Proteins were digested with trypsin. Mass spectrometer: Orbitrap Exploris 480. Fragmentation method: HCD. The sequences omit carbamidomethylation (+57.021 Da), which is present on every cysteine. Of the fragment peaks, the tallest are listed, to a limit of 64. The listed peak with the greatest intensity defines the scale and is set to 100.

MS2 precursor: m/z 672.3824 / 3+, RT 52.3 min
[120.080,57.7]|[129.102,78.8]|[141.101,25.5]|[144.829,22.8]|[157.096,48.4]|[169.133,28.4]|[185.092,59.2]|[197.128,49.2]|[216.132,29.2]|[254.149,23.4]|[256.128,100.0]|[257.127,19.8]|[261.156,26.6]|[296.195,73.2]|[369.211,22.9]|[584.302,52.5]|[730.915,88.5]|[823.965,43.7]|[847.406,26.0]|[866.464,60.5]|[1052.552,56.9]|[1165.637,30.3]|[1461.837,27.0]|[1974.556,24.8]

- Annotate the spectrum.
  129.102: y1-H2O
157.096: a2
169.133: VP-CO internal
185.092: b2
197.128: VP internal
256.128: b3
261.156: y2
296.195: VPV internal
369.211: b4
584.302: y5
730.915: y13++
823.965: y15++
866.464: y8
1052.552: y9
1165.637: y10

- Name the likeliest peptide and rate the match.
  SPALSVPVVIWGPKPPENK, 99%

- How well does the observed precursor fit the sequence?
  With a calculated m/z of 672.3823, the error comes to +0.1 ppm.

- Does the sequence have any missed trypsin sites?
  None were missed.

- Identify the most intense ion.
  You are looking at b3 at m/z 256.128, which corresponds to the first 3 residues (SPA), charge 1+.